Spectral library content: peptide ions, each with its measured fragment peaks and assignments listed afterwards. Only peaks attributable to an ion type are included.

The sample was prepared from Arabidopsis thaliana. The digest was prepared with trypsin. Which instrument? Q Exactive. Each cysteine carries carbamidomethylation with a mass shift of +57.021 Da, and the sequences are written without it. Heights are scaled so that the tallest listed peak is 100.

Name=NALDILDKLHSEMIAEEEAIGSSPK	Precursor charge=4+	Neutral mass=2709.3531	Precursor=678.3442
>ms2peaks
> 186.088 <17> (b2)
> 201.088 <12> (internal-AE)
> 226.156 <7> (y2-H2O)
> 241.082 <12> (internal-EE-H2O)
> 244.166 <40> (y2)
> 259.093 <13> (internal-EE)
> 294.671 <4> (y6 2+)
> 299.172 <14> (b3)
> 312.120 <3> (internal-AEE-H2O)
> 330.128 <5> (internal-AEE)
> 331.198 <11> (y3)
> 342.203 <3> (internal-LDI)
> 414.199 <24> (b4)
> 418.230 <8> (y4)
> 457.241 <7> (y5-H2O)
> 475.252 <100> (y5)
> 510.255 <3> (b5-NH3)
> 527.284 <11> (b5)
> 588.336 <50> (y6)
> 623.344 <4> (b6-NH3)
> 640.369 <5> (b6)
> 659.375 <38> (y7)
> 666.351 <4> (b12-H2O 2+)
> 675.359 <14> (b12 2+)
> 740.878 <21> (b13 2+)
> 755.391 <4> (b7)
> 770.398 <4> (y8-H2O)
> 788.415 <21> (y8)
> 797.424 <13> (b14 2+)
> 832.938 <12> (b15 2+)
> 897.462 <16> (b16 2+)
> 899.450 <4> (y9-H2O)
> 917.462 <9> (y9)
> 961.980 <14> (b17 2+)
> 1026.504 <12> (b18 2+)
> 1046.505 <3> (y10)
> 1062.022 <4> (b19 2+)
> 1133.632 <4> (b10)
Posterior probability: 99%

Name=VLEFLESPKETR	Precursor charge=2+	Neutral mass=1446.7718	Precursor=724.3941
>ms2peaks
> 120.081 <62> (imm F)
> 175.120 <51> (y1)
> 185.165 <81> (a2)
> 213.160 <71> (b2)
> 276.167 <48> (y2)
> 342.203 <37> (b3)
> 630.359 <31> (y5)
> 717.389 <87> (y6)
> 846.431 <100> (y7)
> 959.515 <60> (y8)
> 1235.628 <65> (y10)
Posterior probability: 99%

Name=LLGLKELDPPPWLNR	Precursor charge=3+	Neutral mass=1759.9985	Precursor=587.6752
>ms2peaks
> 143.119 <2> (internal-LG-CO)
> 159.092 <3> (imm W)
> 167.118 <3> (internal-PP-CO)
> 171.113 <2> (internal-LG)
> 175.119 <5> (y1)
> 195.113 <2> (internal-PP)
> 199.181 <35> (a2)
> 213.087 <2> (internal-DP)
> 227.175 <14> (b2)
> 256.145 <3> (internal-PW-CO)
> 284.139 <3> (internal-PW)
> 284.198 <8> (b3)
> 289.161 <3> (y2)
> 299.208 <2> (internal-GLK)
> 343.194 <11> (y5 2+)
> 371.228 <2> (internal-LKE)
> 391.720 <38> (y6 2+)
> 397.225 <2> (internal-PWL)
> 402.248 <7> (y3)
> 428.252 <5> (internal-GLKE)
> 440.246 <23> (y7 2+)
> 441.770 <2> (b8 2+)
> 486.256 <11> (internal-KELD)
> 490.299 <2> (b9 2+)
> 525.378 <2> (b5)
> 636.407 <2> (b6-H2O)
> 654.415 <6> (b6)
> 668.349 <2> (y5-NH3)
> 685.379 <100> (y5)
> 765.404 <3> (y6-NH3)
> 767.508 <7> (b7)
> 782.432 <33> (y6)
> 864.525 <5> (b8-H2O)
> 879.486 <53> (y7)
> 882.532 <39> (b8)
> 979.585 <5> (b9)
Posterior probability: 99%

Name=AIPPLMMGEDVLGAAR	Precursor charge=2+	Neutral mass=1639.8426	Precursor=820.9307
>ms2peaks
> 157.134 <3> (a2)
> 175.119 <4> (y1)
> 183.150 <5> (internal-IP-CO)
> 185.129 <3> (b2)
> 195.113 <3> (internal-PP)
> 211.145 <5> (internal-IP)
> 308.196 <4> (internal-IPP)
> 342.183 <2> (internal-PLM)
> 374.214 <2> (y4)
> 379.236 <1> (b4)
> 439.239 <3> (internal-PPLM)
> 570.278 <1> (internal-PPLMM)
> 586.369 <4> (y6)
> 680.346 <7> (y13 2+)
> 701.397 <2> (y7)
> 728.869 <100> (y14 2+)
> 887.458 <8> (y9)
> 1018.502 <8> (y10)
> 1149.545 <8> (y11)
> 1262.622 <3> (y12)
> 1359.681 <8> (y13)
> 1456.730 <4> (y14)
Posterior probability: 99%

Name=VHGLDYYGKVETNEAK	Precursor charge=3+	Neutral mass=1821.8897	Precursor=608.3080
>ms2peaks
> 129.103 <100> (y1-H2O)
> 130.087 <12> (y1-NH3)
> 136.076 <53> (imm Y)
> 147.113 <23> (y1)
> 209.140 <18> (a2)
> 218.151 <26> (y2)
> 237.135 <57> (b2)
> 488.257 <15> (y9 2+)
> 522.267 <10> (b5)
> 562.286 <10> (y5)
> 575.282 <44> (y15 3+)
> 685.336 <17> (b6)
> 691.330 <31> (y6)
> 790.395 <35> (y7)
> 793.894 <35> (y14 2+)
> 975.514 <38> (y9)
> 1138.578 <10> (y10)
Posterior probability: 90%

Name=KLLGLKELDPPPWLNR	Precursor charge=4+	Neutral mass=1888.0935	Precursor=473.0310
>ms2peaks
> 159.092 <12> (imm W)
> 175.120 <10> (y1)
> 242.186 <6> (b2)
> 272.135 <5> (y2-NH3)
> 284.140 <5> (internal-PW)
> 289.162 <13> (y2)
> 343.192 <6> (y5 2+)
> 355.267 <4> (b3)
> 385.220 <3> (y3-NH3)
> 391.719 <6> (y6 2+)
> 402.246 <42> (y3)
> 440.246 <4> (y7 2+)
> 448.302 <9> (b8 2+)
> 486.257 <6> (internal-KELD)
> 497.305 <5> (b9-NH3 2+)
> 505.816 <56> (b9 2+)
> 525.378 <12> (b5)
> 554.345 <28> (b10 2+)
> 588.326 <42> (y4)
> 602.868 <6> (b11 2+)
> 668.352 <7> (y5-NH3)
> 685.379 <100> (y5)
> 782.430 <5> (y6)
> 895.598 <9> (b8)
> 992.618 <12> (b9-H2O)
> 1010.623 <3> (b9)
Posterior probability: 99%